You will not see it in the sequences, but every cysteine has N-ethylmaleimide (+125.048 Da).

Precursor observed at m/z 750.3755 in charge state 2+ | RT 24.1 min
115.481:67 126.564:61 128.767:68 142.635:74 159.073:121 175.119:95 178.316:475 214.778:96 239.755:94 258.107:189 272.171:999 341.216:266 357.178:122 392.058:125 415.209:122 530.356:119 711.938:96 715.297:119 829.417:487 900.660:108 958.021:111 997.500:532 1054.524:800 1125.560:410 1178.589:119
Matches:
  SSTVAGPAPTQSPGSR (0.90)
Modifications: none
Theoretical neutral mass: 1498.7376 Da
Error: -0.8 ppm
Explained intensity: 47%
Bonds covered: 5 of 15
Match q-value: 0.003
Observed mass: 1498.736 Da
Order taken from the database: S1-V4, G6-A8, P9-Q11, S12-S15
Fragment matches:
- y1, 175.119
- b3-H2O, 258.107
- b4-H2O, 357.178
- y8 2+, 415.209
- y8, 829.417
- b11, 997.500
- y11, 1054.524
- y12, 1125.560

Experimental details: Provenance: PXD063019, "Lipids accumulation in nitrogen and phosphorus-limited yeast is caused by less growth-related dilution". The study covers Yarrowia lipolytica and Rhodotorula toruloides. The peptides result from digestion with trypsin. Peptides were fragmented with HCD.